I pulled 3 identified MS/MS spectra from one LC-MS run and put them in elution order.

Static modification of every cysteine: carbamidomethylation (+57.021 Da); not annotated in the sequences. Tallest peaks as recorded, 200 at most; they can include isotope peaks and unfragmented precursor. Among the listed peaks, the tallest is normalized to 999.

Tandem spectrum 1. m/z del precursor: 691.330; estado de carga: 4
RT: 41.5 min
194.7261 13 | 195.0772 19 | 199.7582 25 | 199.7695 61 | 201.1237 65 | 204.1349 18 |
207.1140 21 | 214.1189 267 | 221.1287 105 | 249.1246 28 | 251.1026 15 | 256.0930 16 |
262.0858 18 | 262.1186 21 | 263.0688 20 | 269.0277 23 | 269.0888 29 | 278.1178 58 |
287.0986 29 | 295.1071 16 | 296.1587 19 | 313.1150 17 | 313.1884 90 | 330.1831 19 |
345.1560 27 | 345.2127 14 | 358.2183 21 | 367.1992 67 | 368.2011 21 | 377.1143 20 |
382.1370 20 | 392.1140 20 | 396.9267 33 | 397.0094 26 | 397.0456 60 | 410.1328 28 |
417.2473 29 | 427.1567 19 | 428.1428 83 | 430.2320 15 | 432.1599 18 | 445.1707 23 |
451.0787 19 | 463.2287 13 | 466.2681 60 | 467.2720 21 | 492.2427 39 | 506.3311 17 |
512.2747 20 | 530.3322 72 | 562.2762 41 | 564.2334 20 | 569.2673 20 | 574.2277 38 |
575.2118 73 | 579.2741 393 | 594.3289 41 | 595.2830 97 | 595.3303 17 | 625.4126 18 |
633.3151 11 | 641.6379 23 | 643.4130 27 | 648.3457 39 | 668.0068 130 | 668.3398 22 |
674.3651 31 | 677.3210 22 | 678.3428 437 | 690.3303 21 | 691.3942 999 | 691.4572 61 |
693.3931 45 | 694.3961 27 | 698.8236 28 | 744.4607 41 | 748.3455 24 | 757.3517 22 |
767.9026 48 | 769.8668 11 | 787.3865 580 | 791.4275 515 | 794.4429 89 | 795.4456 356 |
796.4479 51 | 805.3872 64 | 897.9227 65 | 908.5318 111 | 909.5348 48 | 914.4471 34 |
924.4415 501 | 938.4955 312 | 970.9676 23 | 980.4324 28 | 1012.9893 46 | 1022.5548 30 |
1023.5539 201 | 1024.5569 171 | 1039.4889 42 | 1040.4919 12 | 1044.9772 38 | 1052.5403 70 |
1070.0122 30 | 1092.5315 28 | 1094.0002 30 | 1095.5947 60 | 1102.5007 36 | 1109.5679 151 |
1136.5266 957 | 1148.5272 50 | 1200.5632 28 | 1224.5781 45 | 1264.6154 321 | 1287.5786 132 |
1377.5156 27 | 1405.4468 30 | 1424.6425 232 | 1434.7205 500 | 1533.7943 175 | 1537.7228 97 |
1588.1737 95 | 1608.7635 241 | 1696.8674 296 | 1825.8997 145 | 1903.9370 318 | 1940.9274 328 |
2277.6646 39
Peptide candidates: {"NVVTFNM(ox)DEYVGLKPDHPQSYHR": "very strong"}
Monoisotopic mass: 2761.2918 Da; Backbone bonds with an ion: 12 of 22; From protein: Glucosamine-6-phosphate deaminase (nagB, A0A0B7GPS1); Neutral mass: 2761.291 Da
Annotation: VT internal at 201.1237 | b2+ at 214.1189 | TF-CO internal at 221.1287 | TF internal at 249.1246 | SY internal at 251.1026 | NM(ox) internal at 262.0858 | FN internal at 262.1186 | M(ox)D internal at 263.0688 | b3-NH3+ at 296.1587 | b3+ at 313.1884 | NM(ox)D internal at 377.1143 | M(ox)DE internal at 392.1140 | y4+ at 562.2762 | y6+ at 787.3865 | b14-NH3++ at 805.3872 | y7+ at 924.4415 | y16++ at 970.9676 | y9+ at 1136.5266 | y10+ at 1264.6154 | y12+ at 1434.7205 | y13+ at 1533.7943 | b14-H2O+ at 1608.7635 | y14+ at 1696.8674 | y15+ at 1825.8997 | y16+ at 1940.9274
Further peaks fit a co-eluting peptide: GNNADITVQVGYK [z=2] - y3+ at 367.1992 | y4+ at 466.2681 | y5+ at 594.3289 | y6+ at 693.3931 | y7+ at 794.4429 | y9+ at 1022.5548

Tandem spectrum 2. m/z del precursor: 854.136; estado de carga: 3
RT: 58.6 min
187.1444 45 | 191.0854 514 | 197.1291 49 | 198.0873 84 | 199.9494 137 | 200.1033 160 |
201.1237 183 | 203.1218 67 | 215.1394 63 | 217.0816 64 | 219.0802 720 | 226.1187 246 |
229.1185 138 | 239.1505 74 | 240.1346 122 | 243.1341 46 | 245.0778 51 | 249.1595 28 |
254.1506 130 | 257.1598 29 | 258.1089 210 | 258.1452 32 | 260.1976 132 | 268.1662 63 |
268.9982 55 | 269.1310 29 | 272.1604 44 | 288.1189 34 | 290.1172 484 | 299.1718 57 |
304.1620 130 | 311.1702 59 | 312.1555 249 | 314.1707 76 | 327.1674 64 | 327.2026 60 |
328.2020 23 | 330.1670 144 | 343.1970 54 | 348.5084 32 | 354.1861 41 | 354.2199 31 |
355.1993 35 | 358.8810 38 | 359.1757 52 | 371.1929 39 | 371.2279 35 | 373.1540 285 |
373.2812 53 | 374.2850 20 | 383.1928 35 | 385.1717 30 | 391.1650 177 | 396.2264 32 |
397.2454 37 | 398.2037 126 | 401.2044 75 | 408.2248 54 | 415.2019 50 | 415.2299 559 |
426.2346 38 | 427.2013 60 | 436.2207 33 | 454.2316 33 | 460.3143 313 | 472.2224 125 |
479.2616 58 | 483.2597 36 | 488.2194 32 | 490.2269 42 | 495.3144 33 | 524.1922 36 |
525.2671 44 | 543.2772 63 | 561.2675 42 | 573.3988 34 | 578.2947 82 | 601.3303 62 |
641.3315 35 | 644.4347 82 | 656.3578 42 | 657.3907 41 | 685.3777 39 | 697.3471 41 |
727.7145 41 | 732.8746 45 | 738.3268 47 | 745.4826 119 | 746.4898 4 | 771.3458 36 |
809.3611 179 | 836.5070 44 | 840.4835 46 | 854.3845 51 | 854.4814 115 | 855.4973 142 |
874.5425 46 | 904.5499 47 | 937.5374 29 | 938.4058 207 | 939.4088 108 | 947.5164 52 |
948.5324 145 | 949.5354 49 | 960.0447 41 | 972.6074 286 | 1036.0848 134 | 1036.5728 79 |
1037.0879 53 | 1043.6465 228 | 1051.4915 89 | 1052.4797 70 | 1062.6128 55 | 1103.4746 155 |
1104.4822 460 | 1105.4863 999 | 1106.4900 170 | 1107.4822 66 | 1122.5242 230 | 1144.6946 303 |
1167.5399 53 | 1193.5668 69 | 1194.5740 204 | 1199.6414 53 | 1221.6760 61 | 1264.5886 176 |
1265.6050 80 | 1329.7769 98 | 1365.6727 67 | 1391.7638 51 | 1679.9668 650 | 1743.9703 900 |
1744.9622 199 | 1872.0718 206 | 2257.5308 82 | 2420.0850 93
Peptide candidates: {"M(ox)AATVAQKPGLM(ox)GQTAVQTAISILK": "very strong"}
Monoisotopic mass: 2559.3764 Da; Backbone bonds with an ion: 17 of 24; Neutral mass: 2559.386 Da
Annotation: y3++ at 187.1444 | a2+ at 191.0854 | b2+ at 219.0802 | b3-CH4SO+ at 226.1187 | ATV-H2O internal at 254.1506 | y2+ at 260.1976 | PGL internal at 268.1662 | ATV internal at 272.1604 | b3+ at 290.1172 | VAQ internal at 299.1718 | b4-CH4SO+ at 327.1674 | AATV internal at 343.1970 | b4-H2O+ at 373.1540 | y3+ at 373.2812 | y3+ isotope at 374.2850 | b4+ at 391.1650 | PGLM(ox) internal at 415.2019 | b5-CH4SO+ at 426.2346 | y4+ at 460.3143 | b5-H2O+ at 472.2224 | b6+ at 561.2675 | y5+ at 573.3988 | y6+ at 644.4347 | y7+ at 745.4826 | y7+ isotope at 746.4898 | y9+ at 972.6074 | y20++ at 1036.0848 | y10+ at 1043.6465 | y11+ at 1144.6946 | y13+ at 1329.7769 | y17-CH4SO+ at 1679.9668 | y17+ at 1743.9703 | y17+ isotope at 1744.9622 | y18+ at 1872.0718

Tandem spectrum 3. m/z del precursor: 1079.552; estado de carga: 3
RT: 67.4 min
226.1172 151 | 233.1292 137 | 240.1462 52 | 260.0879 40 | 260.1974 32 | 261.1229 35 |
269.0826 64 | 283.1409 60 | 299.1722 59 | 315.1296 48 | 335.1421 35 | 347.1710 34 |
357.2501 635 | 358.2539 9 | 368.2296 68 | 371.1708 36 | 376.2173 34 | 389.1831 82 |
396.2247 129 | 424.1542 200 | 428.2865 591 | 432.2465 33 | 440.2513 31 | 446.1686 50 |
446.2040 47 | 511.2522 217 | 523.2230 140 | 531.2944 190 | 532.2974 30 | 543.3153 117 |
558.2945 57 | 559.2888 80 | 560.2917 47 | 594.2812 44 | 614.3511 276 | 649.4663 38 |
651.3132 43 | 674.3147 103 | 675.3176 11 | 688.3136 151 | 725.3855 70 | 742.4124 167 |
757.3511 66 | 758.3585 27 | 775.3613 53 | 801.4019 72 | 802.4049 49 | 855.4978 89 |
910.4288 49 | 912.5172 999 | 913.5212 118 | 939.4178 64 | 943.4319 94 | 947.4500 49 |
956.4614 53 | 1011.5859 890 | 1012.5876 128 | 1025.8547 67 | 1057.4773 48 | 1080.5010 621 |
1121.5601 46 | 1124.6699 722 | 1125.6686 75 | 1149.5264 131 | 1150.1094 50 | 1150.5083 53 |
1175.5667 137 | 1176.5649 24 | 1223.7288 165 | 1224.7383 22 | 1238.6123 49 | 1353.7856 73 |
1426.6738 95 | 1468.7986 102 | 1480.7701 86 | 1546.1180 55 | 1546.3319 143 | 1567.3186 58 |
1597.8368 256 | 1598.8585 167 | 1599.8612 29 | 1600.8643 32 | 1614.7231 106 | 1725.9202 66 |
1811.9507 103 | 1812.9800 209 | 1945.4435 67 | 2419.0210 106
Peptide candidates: {"YPQGIDTYGPGYISKEDEVIVGLQADAPLK": "very strong"}
Monoisotopic mass: 3235.6289 Da; Backbone bonds with an ion: 19 of 29; From protein: Formate acetyltransferase (pflB, A0AAE6IX37); Neutral mass: 3235.634 Da
Annotation: PQ internal at 226.1172 | a2+ at 233.1292 | y2+ at 260.1974 | b2+ at 261.1229 | PQG internal at 283.1409 | QGI internal at 299.1722 | QAD internal at 315.1296 | y3+ at 357.2501 | y3+ isotope at 358.2539 | b3-H2O+ at 371.1708 | b3+ at 389.1831 | PQGI internal at 396.2247 | y4+ at 428.2865 | b4+ at 446.2040 | PQGID internal at 511.2522 | a5+ at 531.2944 | a5+ isotope at 532.2974 | y5+ at 543.3153 | b5+ at 559.2888 | b5+ isotope at 560.2917 | y6+ at 614.3511 | b6+ at 674.3147 | b6+ isotope at 675.3176 | y7-NH3+ at 725.3855 | y7+ at 742.4124 | b7-H2O+ at 757.3511 | b7-H2O+ isotope at 758.3585 | b7+ at 775.3613 | y8+ at 855.4978 | y9+ at 912.5172 | y9+ isotope at 913.5212 | y10+ at 1011.5859 | y10+ isotope at 1012.5876 | y11+ at 1124.6699 | y11+ isotope at 1125.6686 | b11+ at 1149.5264 | y22++ at 1150.1094 | y12+ at 1223.7288 | y12+ isotope at 1224.7383

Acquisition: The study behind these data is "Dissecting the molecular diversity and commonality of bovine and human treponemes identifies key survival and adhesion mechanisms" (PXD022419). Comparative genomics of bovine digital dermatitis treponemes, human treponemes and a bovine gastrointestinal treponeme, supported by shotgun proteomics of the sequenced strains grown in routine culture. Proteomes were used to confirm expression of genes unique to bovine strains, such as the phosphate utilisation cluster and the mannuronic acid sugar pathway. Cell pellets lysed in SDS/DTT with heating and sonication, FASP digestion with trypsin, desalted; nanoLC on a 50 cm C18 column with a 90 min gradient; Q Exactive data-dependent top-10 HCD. Sample conditions: organism: Treponema phagedenis; material: cell pellet. Cleaved with trypsin. Instrument: Q Exactive.